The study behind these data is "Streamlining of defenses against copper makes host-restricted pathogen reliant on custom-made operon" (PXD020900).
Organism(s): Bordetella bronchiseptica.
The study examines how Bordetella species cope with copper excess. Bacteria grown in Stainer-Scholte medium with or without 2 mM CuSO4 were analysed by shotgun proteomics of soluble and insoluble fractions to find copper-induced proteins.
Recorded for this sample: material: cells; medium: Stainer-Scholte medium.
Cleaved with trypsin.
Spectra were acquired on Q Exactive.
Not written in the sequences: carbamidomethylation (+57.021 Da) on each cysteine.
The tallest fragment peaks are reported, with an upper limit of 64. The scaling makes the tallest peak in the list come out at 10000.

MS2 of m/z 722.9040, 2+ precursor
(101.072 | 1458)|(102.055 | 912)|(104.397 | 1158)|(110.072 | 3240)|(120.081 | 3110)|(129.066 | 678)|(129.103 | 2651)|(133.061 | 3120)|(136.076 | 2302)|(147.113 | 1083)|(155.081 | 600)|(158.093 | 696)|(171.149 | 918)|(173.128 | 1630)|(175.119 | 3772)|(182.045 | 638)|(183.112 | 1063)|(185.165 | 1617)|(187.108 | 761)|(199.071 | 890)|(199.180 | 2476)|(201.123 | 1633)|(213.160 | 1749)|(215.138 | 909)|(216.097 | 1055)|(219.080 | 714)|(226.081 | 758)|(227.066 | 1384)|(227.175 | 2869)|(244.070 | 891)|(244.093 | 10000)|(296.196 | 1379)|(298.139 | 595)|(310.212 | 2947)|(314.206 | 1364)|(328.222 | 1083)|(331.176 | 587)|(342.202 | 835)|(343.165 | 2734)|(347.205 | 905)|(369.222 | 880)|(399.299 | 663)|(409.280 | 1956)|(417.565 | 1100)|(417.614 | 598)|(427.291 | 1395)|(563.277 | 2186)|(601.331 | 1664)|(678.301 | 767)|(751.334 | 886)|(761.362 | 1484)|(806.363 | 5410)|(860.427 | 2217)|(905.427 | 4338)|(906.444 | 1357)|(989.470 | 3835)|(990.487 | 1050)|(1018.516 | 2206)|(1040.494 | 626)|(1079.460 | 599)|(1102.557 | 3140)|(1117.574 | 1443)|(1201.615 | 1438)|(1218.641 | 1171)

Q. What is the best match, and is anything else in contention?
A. ILTVLVGADSEATR
Confidence in the match: confident

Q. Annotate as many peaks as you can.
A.
175.119: y1
347.205: y3
563.277: y5
678.301: y6
806.363: y8
905.427: y9
1018.516: y10
1117.574: y11
1218.641: y12
227.175: b2
328.222: b3
427.291: b4
158.093: y1-NH3
1201.615: y12-NH3
310.212: b3-H2O
409.280: b4-H2O
199.180: a2
399.299: a4
296.196: int LTV-H2O
314.206: int LTV
102.055: Imm-E
Probable co-eluting peptide: DQVLEVCPELSR (2+, m/z 722.86): b2 244.093, y5 601.331, y6 761.362, y7 860.427, y8 989.470, y9 1102.557